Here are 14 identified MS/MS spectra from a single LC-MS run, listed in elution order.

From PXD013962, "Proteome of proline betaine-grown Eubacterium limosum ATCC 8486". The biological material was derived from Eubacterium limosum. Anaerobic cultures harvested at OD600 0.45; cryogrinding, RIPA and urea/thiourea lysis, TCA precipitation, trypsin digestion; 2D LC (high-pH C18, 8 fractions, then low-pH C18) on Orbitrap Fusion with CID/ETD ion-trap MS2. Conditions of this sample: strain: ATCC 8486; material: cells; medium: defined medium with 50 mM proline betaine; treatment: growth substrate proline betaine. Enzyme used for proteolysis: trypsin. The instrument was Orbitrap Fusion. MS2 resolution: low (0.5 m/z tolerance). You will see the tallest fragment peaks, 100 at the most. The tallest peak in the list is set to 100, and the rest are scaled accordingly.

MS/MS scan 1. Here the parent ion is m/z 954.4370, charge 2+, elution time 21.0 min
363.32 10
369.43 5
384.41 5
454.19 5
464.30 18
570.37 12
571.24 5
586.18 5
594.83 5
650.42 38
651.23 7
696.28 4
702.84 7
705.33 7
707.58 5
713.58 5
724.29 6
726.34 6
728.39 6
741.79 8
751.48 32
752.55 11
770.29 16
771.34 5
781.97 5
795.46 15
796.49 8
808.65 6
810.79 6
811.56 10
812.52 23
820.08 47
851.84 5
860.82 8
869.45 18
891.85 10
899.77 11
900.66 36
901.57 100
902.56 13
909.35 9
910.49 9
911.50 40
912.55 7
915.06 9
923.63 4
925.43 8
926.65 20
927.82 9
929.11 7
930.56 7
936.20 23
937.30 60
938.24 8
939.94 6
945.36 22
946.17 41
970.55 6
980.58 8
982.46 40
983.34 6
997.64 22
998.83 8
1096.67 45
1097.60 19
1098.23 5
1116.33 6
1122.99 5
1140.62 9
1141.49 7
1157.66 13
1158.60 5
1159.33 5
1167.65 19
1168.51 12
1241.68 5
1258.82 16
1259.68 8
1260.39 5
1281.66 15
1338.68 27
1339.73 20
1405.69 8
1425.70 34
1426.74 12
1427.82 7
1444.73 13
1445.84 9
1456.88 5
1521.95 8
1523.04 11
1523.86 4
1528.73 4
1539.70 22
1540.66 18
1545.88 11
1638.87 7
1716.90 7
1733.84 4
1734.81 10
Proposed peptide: AVVVNSGNANAC(+57.02)TGETGMR (confidence 99%)
Formula: C74H126N26O29S2; Species: Eubacterium limosum
Ion assignments: [(820.08, "y16++"), (1096.67, "y10"), (911.50, "y8"), (982.46, "y9"), (650.42, "y6"), (1425.70, "y14"), (751.48, "y7"), (1338.68, "y13"), (812.52, "b9"), (945.36, "p-H2O++"), (1539.70, "y15"), (997.64, "b11"), (926.65, "b10"), (1339.73, "y13 M+1"), (1167.65, "y11"), (1097.60, "y10 M+1"), (1540.66, "y15 M+1"), (869.45, "y17++"), (464.30, "y4"), (1258.82, "b13"), (1281.66, "y12"), (795.46, "b9-NH3"), (1444.73, "b15"), (1157.66, "b12"), (570.37, "b6"), (1168.51, "y11 M+1"), (1545.88, "b16"), (752.55, "y7 M+1"), (363.32, "y3"), (1445.84, "b15 M+1"), (927.82, "b10 M+1"), (1140.62, "b12-NH3"), (1259.68, "b13 M+1"), (998.83, "b11 M+1"), (980.58, "b11-NH3"), (796.49, "b9-NH3 M+1"), (1716.90, "b18-NH3"), (912.55, "y8 M+1"), (1141.49, "b12-NH3 M+1"), (651.23, "y6 M+1"), (1638.87, "y16"), (983.34, "y9 M+1"), (571.24, "b6 M+1"), (1158.60, "b12 M+1"), (369.43, "b4"), (1241.68, "b13-NH3"), (1528.73, "b16-NH3"), (1733.84, "b18")]

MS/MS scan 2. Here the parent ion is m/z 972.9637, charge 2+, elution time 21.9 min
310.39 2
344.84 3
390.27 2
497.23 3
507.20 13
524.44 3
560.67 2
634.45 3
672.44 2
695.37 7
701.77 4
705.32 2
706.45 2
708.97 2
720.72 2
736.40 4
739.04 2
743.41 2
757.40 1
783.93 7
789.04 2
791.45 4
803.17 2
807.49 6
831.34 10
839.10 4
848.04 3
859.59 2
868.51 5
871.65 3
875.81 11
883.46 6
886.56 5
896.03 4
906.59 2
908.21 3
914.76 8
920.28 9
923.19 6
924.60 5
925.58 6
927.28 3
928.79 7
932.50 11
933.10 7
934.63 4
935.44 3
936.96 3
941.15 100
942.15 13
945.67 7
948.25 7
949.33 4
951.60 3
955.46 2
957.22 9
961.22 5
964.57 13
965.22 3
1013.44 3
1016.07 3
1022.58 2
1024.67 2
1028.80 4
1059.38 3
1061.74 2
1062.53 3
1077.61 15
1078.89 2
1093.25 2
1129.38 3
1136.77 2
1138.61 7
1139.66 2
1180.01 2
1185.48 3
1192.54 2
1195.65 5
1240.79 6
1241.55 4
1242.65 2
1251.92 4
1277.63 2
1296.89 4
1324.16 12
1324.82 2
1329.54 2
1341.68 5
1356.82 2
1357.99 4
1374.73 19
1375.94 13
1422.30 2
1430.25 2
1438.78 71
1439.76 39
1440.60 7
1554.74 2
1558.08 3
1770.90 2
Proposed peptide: YSQKPTYGNVANSM(+15.99)NVR (confidence 99%)
Formula: C82H129N25O28S; Species: Eubacterium limosum
Ion assignments: [(1438.78, "y13"), (1439.76, "y13 M+1"), (1077.61, "y10"), (507.20, "b4"), (1138.61, "b10"), (925.58, "b8"), (807.49, "y7"), (1341.68, "y12"), (868.51, "b7"), (736.40, "y6"), (848.04, "y15++"), (1022.58, "b9-NH3"), (906.59, "y8"), (1770.90, "b16"), (705.32, "b6"), (1139.66, "b10 M+1")]

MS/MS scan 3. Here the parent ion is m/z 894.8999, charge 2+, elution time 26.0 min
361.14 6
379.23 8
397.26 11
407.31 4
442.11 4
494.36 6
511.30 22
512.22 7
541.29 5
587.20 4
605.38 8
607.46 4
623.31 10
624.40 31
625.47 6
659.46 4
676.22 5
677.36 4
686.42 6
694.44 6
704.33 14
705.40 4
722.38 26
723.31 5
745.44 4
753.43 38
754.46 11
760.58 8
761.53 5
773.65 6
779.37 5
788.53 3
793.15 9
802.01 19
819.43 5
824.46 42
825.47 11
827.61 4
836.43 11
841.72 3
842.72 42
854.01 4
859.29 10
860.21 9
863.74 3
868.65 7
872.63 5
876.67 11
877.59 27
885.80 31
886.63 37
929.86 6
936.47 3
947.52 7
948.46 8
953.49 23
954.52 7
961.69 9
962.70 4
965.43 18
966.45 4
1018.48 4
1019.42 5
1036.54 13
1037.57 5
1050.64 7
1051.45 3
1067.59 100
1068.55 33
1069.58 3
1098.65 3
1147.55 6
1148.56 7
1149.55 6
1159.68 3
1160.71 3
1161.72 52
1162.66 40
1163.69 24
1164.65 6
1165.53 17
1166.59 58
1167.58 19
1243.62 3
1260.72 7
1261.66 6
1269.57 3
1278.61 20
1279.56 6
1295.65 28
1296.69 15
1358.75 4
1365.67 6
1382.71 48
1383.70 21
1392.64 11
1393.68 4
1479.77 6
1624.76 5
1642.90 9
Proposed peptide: ADGYSEVNEAELNSYK (confidence 99%)
Formula: C76H113N19O31
Ion assignments: [(1067.59, "y9"), (1166.59, "y10"), (1382.71, "y12"), (824.46, "y7"), (753.43, "y6"), (1068.55, "y9 M+1"), (624.40, "y5"), (885.80, "p-H2O++"), (1295.65, "y11"), (722.38, "b7"), (953.49, "y8"), (511.30, "y4"), (1383.70, "y12 M+1"), (1278.61, "b12"), (1167.58, "y10 M+1"), (802.01, "y14++"), (965.43, "b9"), (1165.53, "b11"), (1296.69, "y11 M+1"), (704.33, "b7-H2O"), (1036.54, "b10"), (1392.64, "b13"), (397.26, "y3"), (836.43, "b8"), (825.47, "y7 M+1"), (754.46, "y6 M+1"), (623.31, "b6"), (859.29, "y15++"), (793.15, "y14-H2O++"), (605.38, "b6-H2O"), (948.46, "b9-NH3"), (1260.72, "b12-H2O"), (947.52, "b9-H2O"), (954.52, "y8 M+1"), (512.22, "y4 M+1"), (1147.55, "b11-H2O"), (1365.67, "y12-NH3"), (1479.77, "b14"), (625.47, "y5 M+1"), (1279.56, "b12 M+1"), (694.44, "a7"), (1019.42, "b10-NH3"), (1037.57, "b10 M+1"), (723.31, "b7 M+1"), (1624.76, "b15-H2O"), (819.43, "b8-NH3"), (1018.48, "b10-H2O"), (1393.68, "b13 M+1"), (966.45, "b9 M+1"), (407.31, "b4"), (705.40, "b7-H2O M+1"), (936.47, "y8-NH3")]

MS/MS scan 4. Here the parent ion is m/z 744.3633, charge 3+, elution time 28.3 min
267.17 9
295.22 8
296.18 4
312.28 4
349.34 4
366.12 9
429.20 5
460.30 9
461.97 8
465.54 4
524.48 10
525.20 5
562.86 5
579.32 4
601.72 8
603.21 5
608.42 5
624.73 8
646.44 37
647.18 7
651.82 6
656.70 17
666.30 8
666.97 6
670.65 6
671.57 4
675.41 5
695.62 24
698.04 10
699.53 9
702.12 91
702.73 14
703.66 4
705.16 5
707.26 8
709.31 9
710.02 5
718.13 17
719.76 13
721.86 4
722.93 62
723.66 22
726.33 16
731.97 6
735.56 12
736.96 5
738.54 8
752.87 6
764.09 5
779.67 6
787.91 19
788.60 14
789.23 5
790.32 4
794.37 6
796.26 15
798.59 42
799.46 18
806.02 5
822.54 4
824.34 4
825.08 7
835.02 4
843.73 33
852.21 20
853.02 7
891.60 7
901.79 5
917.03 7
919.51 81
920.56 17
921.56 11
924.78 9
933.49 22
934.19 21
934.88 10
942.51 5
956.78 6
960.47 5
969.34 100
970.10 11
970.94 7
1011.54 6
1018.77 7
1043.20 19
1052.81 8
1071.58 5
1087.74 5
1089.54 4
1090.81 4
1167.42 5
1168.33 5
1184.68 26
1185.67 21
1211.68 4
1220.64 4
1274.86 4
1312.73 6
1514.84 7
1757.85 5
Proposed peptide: FFAYQHYNLKPDVVC(+57.02)MAK (confidence 99%)
Formula: C104H151N25O26S2; Species: Eubacterium limosum
Ion assignments: [(969.34, "y16++"), (919.51, "y8"), (646.44, "y16+++"), (1184.68, "b9"), (695.62, "y17+++ or b17+++"), (1185.67, "b9 M+1"), (852.21, "y14++"), (787.91, "y13++"), (1043.20, "b17++"), (920.56, "y8 M+1"), (656.70, "b10++"), (719.76, "y12++"), (524.48, "y9++"), (366.12, "b3"), (460.30, "y8++"), (267.17, "a2"), (295.22, "b2"), (707.26, "y6"), (1312.73, "b10"), (794.37, "b6"), (608.42, "y5"), (1071.58, "b8"), (822.54, "y7"), (349.34, "y3")]

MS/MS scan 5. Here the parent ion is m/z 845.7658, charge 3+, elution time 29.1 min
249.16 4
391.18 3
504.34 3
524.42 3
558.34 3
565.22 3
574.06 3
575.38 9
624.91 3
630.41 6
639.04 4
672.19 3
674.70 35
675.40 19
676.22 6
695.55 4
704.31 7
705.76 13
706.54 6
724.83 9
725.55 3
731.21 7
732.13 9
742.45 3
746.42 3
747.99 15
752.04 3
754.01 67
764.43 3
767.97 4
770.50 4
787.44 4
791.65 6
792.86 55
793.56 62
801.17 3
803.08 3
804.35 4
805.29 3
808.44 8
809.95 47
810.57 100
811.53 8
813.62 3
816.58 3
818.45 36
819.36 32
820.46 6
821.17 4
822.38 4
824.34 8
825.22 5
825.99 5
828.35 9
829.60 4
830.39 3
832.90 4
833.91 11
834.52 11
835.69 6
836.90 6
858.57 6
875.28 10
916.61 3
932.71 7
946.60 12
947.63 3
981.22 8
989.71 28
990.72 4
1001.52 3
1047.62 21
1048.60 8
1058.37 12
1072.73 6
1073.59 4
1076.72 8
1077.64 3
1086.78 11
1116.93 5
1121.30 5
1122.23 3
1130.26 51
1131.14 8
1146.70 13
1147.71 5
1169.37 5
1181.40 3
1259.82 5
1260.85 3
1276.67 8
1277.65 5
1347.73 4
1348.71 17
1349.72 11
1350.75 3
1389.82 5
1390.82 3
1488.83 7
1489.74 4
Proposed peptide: YLSGHNDTLAGFLVTKNEALSER (confidence 99%)
Formula: C111H175N31O37; Species: Eubacterium limosum
Ion assignments: [(754.01, "y21+++"), (1130.26, "y21++"), (818.45, "y7"), (989.71, "y18++"), (1047.62, "y9"), (747.99, "y21-H2O+++"), (705.76, "y19+++"), (1146.70, "y10"), (946.60, "y8"), (1058.37, "y19++"), (1086.78, "y20++"), (875.28, "y16++"), (724.83, "y20+++"), (575.38, "y5"), (824.34, "y15++"), (1048.60, "y9 M+1"), (1276.67, "b12"), (1488.83, "b14"), (932.71, "y17++"), (1147.71, "y10 M+1"), (1277.65, "b12 M+1"), (1259.82, "y11"), (639.04, "b12++"), (787.44, "b7"), (767.97, "y14++"), (249.16, "a2"), (1489.74, "b14 M+1"), (1260.85, "y11 M+1"), (947.63, "y8 M+1"), (916.61, "b17++"), (391.18, "y3"), (504.34, "y4"), (1001.52, "b9"), (1181.40, "b22++")]

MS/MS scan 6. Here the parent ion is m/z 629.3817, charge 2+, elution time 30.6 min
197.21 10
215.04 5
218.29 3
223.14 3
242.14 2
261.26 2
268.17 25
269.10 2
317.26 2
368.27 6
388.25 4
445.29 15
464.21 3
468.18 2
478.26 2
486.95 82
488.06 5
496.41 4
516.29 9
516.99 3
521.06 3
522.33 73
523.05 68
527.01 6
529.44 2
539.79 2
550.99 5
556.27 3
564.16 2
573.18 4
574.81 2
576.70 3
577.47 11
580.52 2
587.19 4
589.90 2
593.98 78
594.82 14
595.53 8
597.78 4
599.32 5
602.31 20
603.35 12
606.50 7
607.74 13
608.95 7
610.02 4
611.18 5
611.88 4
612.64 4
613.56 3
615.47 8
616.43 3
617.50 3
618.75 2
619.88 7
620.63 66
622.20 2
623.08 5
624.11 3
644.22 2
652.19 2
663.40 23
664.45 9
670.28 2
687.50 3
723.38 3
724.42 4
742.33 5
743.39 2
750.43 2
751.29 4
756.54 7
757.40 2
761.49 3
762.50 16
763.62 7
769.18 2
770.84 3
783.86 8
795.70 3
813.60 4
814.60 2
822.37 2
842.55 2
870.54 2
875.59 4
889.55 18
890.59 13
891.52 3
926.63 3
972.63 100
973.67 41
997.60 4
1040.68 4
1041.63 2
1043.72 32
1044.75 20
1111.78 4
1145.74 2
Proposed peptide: LTAPIVFAGAVAK (confidence 99%)
Formula: C60H100N14O15; Species: Eubacterium limosum
Ion assignments: [(972.63, "y10"), (486.95, "y10++"), (522.33, "y11++"), (620.63, "p-H2O++"), (973.67, "y10 M+1"), (1043.72, "y11"), (268.17, "b3-H2O"), (663.40, "y7"), (1044.75, "y11 M+1"), (762.50, "y8"), (445.29, "y5"), (577.47, "b6-H2O"), (197.21, "b2-H2O"), (664.45, "y7 M+1"), (516.29, "y6"), (595.53, "b6"), (763.62, "y8 M+1"), (496.41, "b5"), (875.59, "y9"), (1111.78, "b12"), (813.60, "b8"), (724.42, "b7-H2O"), (1040.68, "b11"), (388.25, "y4"), (218.29, "y2"), (870.54, "b9"), (317.26, "y3"), (814.60, "b8 M+1"), (1041.63, "b11 M+1")]

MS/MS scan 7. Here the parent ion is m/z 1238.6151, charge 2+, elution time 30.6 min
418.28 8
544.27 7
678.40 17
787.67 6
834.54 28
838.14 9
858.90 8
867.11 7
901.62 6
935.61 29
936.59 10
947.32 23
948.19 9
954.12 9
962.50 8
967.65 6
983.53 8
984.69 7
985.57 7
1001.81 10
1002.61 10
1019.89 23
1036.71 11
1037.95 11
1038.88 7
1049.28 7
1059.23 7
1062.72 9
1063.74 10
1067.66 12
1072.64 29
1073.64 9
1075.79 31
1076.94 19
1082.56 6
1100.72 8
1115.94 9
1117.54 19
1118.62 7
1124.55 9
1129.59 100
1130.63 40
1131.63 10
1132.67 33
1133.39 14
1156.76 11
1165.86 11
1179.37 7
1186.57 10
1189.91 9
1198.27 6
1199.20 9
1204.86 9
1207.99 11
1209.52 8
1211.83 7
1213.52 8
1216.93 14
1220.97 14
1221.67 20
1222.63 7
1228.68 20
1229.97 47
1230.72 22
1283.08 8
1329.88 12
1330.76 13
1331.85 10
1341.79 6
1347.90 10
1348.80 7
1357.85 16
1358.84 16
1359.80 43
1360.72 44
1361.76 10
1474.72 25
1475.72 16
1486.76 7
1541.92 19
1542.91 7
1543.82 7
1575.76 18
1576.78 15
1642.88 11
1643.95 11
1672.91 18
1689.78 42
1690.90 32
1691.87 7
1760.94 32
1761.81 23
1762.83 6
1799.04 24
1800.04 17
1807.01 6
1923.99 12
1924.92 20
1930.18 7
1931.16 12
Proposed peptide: VIILNYANTDMVGHTGVMEAAEK (confidence 99%)
Formula: C107H174N28O35S2; Species: Eubacterium limosum
Ion assignments: [(1129.59, "y11"), (1229.97, "p-H2O++"), (1360.72, "y13 M+1"), (1359.80, "y13"), (1689.78, "y16"), (1130.63, "y11 M+1"), (1132.67, "y21++"), (1690.90, "y16 M+1"), (1760.94, "y17"), (935.61, "y9"), (1072.64, "y10"), (834.54, "y8"), (1474.72, "y14"), (1799.04, "b17"), (1761.81, "y17 M+1"), (1230.72, "b11-H2O"), (1228.68, "y12"), (1541.92, "b14"), (1575.76, "y15"), (678.40, "y6"), (1800.04, "b17 M+1"), (1475.72, "y14 M+1"), (1576.78, "y15 M+1"), (1330.76, "b12-NH3"), (1923.99, "y18"), (1329.88, "b12-H2O"), (1643.95, "b15 M+1"), (1642.88, "b15"), (1165.86, "b22++"), (936.59, "y9 M+1"), (1331.85, "b12-NH3 M+1"), (1347.90, "b12"), (1073.64, "y10 M+1"), (1100.72, "b10-NH3"), (418.28, "y4"), (962.50, "y18++"), (985.57, "b9-NH3"), (1348.80, "b12 M+1"), (1930.18, "b18"), (1542.91, "b14 M+1"), (1211.83, "y12-NH3"), (901.62, "b8"), (1341.79, "y13-H2O"), (787.67, "b7")]

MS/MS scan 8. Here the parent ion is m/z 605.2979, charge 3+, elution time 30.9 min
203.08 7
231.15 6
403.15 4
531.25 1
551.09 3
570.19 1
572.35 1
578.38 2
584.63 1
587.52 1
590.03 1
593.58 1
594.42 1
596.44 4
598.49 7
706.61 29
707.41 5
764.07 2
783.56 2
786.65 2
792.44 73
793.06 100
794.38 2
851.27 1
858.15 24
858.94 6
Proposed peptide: VMGDPVDGHDFVLLGDK (confidence 90%)
Formula: C80H124N20O26S; Species: Eubacterium limosum
Ion assignments: [(792.44, "y15++"), (706.61, "y13++"), (858.15, "y16++"), (203.08, "a2"), (231.15, "b2"), (403.15, "b4"), (551.09, "y10++"), (764.07, "y14++")]

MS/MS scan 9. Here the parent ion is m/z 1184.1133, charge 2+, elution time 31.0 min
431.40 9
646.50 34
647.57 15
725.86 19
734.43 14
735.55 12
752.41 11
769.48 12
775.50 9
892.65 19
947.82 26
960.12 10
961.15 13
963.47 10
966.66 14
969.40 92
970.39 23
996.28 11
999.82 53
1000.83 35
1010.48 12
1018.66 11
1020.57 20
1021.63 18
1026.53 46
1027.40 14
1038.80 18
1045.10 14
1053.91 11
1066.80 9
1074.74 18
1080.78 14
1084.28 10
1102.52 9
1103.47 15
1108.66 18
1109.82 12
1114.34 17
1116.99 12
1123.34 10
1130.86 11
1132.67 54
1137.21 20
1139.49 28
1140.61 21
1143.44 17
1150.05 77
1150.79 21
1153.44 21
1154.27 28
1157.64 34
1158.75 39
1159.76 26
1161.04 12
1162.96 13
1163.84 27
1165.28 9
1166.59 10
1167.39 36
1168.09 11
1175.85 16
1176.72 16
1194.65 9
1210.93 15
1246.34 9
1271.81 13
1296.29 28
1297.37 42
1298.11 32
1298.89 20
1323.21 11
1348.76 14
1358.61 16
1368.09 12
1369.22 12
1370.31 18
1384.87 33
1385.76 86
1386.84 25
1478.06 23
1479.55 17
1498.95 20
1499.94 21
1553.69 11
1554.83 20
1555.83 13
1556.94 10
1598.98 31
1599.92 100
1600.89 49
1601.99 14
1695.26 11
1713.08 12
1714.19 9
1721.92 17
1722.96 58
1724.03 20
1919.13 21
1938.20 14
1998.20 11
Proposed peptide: TTNNPQITINLHENMPVVGFK (confidence 90%)
Formula: C104H167N29O32S
Ion assignments: [(969.40, "y17++"), (1026.53, "y18++"), (646.50, "y6"), (1157.64, "y10"), (1384.87, "y12"), (1598.98, "y14"), (1919.13, "y17-H2O"), (1020.57, "y9"), (1721.92, "b15"), (1210.93, "b11"), (647.57, "y6 M+1"), (966.66, "b9-NH3"), (769.48, "b7"), (752.41, "b7-NH3"), (431.40, "b4")]

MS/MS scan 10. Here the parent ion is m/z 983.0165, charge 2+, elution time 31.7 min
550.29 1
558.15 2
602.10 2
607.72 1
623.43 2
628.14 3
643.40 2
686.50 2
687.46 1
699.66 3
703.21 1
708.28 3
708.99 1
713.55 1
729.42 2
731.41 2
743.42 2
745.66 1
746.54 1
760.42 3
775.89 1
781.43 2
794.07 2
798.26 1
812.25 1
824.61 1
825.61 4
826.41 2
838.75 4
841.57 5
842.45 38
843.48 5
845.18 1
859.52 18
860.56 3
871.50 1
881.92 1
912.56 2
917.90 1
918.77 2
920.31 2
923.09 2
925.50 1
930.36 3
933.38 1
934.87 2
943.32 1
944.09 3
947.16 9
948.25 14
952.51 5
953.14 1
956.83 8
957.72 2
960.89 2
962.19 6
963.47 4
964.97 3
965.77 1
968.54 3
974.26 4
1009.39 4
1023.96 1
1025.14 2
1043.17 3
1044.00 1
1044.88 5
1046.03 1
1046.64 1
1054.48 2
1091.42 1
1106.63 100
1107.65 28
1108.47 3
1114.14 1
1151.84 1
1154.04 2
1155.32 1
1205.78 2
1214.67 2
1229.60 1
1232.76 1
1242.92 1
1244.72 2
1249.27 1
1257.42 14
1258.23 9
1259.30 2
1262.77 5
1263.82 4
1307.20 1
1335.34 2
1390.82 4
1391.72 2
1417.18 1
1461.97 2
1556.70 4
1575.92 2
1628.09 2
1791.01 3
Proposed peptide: YLLNAQGVPPMGTTIAYR (confidence 99%)
Formula: C89H141N23O25S
Ion assignments: [(1106.63, "y10"), (842.45, "b8-NH3"), (1107.65, "y10 M+1"), (859.52, "b8"), (1262.77, "y12"), (841.57, "b8-H2O"), (843.48, "b8-NH3 M+1"), (974.26, "p-H2O++"), (1263.82, "y12 M+1"), (1390.82, "y13"), (1556.70, "b15"), (1009.39, "y9"), (1791.01, "b17"), (760.42, "b7"), (860.56, "b8 M+1"), (781.43, "y7"), (731.41, "y14++"), (912.56, "y8"), (1244.72, "y12-H2O"), (1205.78, "y11"), (743.42, "b7-NH3"), (686.50, "b6-NH3"), (1391.72, "y13 M+1")]

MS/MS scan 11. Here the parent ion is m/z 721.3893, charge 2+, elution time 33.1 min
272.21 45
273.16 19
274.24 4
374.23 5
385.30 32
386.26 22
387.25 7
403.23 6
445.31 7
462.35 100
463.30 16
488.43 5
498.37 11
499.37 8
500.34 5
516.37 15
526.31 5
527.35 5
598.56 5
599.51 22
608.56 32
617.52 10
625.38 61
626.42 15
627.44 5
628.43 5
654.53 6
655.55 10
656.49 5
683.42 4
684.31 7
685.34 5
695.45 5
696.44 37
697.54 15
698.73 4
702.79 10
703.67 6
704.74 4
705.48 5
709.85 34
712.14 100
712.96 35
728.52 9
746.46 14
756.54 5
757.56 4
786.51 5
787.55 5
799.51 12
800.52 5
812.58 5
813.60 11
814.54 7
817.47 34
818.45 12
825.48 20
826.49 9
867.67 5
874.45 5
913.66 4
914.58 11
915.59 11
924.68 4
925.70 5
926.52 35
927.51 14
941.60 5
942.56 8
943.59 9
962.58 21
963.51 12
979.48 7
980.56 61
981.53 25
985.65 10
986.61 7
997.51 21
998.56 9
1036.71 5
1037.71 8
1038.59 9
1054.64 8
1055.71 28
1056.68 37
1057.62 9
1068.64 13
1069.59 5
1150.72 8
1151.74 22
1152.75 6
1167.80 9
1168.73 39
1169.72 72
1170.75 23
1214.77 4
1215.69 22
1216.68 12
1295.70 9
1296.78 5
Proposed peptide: ILFAATEAYPFAK (confidence 99%)
Formula: C71H104N14O18; Species: Eubacterium limosum
Ion assignments: [(462.35, "y4"), (712.14, "p-H2O++"), (625.38, "y5"), (980.56, "b9"), (696.44, "y6"), (926.52, "y8"), (817.47, "b8"), (608.56, "y11++"), (981.53, "b9 M+1"), (1215.69, "y11"), (599.51, "y11-H2O++ or b6-H2O"), (962.58, "b9-H2O"), (997.51, "y9"), (825.48, "y7"), (463.30, "y4 M+1"), (516.37, "b5"), (697.54, "y6 M+1"), (626.42, "y5 M+1"), (927.51, "y8 M+1"), (746.46, "b7"), (1068.64, "y10"), (799.51, "b8-H2O"), (1216.68, "y11 M+1"), (818.45, "b8 M+1"), (963.51, "b9-H2O M+1"), (498.37, "b5-H2O"), (617.52, "b6"), (728.52, "b7-H2O"), (826.49, "y7 M+1"), (998.56, "y9 M+1"), (1295.70, "b12"), (979.48, "y9-H2O"), (488.43, "a5"), (374.23, "b3"), (1069.59, "y10 M+1"), (800.52, "b8-H2O M+1"), (1296.78, "b12 M+1")]

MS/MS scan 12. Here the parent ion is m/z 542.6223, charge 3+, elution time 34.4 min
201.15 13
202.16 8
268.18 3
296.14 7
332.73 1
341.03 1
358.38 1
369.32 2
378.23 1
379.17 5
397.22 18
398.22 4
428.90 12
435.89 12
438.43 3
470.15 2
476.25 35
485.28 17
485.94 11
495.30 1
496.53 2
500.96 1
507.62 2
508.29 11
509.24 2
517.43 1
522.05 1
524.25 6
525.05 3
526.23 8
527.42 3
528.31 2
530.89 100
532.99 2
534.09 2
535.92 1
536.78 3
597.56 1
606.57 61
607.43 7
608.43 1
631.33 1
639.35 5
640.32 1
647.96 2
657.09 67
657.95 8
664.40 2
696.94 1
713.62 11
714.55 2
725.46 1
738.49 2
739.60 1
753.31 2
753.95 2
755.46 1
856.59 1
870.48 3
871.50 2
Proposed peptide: EALTEIVDFLHNPK (confidence 99%)
Formula: C74H116N18O23
Ion assignments: [(657.09, "y11++"), (606.57, "y10++"), (476.25, "y12+++"), (397.22, "b4-H2O"), (485.28, "y8++"), (201.15, "b2"), (435.89, "y7++"), (713.62, "y12++"), (526.23, "b5-H2O"), (296.14, "b3-H2O"), (639.35, "b6-H2O"), (398.22, "b4-H2O M+1"), (527.42, "b5-H2O M+1"), (438.43, "y11+++"), (870.48, "y7"), (536.78, "p-H2O+++"), (640.32, "b6-H2O M+1")]

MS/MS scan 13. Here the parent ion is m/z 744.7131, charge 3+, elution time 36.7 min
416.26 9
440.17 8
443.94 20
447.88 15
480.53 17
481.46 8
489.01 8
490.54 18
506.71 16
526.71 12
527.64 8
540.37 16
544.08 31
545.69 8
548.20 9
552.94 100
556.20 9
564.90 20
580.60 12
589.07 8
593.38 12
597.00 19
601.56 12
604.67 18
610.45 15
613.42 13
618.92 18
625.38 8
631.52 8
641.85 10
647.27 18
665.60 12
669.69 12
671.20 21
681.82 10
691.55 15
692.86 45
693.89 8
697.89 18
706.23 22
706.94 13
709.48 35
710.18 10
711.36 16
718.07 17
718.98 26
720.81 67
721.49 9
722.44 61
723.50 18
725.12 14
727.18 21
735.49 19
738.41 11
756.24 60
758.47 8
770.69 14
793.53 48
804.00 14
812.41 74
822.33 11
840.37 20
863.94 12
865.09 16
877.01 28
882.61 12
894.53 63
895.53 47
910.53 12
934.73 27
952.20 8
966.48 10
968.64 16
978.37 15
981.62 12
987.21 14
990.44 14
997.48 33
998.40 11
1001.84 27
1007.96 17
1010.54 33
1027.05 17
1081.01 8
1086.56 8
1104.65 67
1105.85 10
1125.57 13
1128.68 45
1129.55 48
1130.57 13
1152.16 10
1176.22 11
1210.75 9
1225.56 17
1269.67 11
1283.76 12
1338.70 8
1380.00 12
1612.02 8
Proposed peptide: KLTYTQFDMPLTAIEDFAK (confidence 99%)
Formula: C103H158N22O31S
Ion assignments: [(552.94, "y10++"), (812.41, "b14++"), (1104.65, "y10"), (720.81, "b12++"), (894.53, "y8"), (722.44, "y6"), (756.24, "b13++"), (793.53, "y7"), (1128.68, "b9"), (997.48, "b8"), (877.01, "b15++"), (934.73, "b16++"), (564.90, "b9++"), (735.49, "b6"), (723.50, "y6 M+1"), (1225.56, "b10"), (447.88, "y8++"), (613.42, "b10++"), (882.61, "b7"), (863.94, "y15++"), (998.40, "b8 M+1"), (1105.85, "y10 M+1"), (1338.70, "b11")]

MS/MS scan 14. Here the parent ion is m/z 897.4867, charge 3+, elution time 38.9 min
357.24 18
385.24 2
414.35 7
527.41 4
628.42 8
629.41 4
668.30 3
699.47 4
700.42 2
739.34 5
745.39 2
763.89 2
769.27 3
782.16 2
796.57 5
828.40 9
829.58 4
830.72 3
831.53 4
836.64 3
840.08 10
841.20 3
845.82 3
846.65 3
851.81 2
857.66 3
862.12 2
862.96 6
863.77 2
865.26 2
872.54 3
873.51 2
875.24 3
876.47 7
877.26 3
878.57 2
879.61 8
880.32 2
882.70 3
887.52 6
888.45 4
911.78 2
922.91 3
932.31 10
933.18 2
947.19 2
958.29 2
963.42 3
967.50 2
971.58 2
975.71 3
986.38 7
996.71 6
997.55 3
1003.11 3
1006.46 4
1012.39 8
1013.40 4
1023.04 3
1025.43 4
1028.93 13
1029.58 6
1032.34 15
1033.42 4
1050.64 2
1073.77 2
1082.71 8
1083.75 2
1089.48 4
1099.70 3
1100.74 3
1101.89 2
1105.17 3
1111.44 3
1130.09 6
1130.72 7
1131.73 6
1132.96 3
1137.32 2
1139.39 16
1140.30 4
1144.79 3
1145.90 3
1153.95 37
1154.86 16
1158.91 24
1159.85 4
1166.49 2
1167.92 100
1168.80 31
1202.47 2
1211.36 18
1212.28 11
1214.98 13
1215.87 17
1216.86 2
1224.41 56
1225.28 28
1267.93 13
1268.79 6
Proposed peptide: GVIDPSVMVTHIGGIDSIAEATLGLPK (confidence 99%)
Formula: C119H200N30O38S
Ion assignments: [(1167.92, "b24++"), (1224.41, "b25++"), (1153.95, "y23++"), (1158.91, "b24-H2O++"), (357.24, "y3"), (1211.36, "y24++"), (1139.39, "b23++"), (1032.34, "b21++"), (1267.93, "y25++"), (932.31, "b19++"), (840.08, "b17++"), (828.40, "y8"), (1082.71, "b22++ or y11-NH3"), (628.42, "y6"), (414.35, "y4"), (699.47, "y7"), (527.41, "y5"), (829.58, "y8 M+1"), (629.41, "y6 M+1"), (1099.70, "y11"), (668.30, "b7"), (700.42, "y7 M+1"), (385.24, "b4")]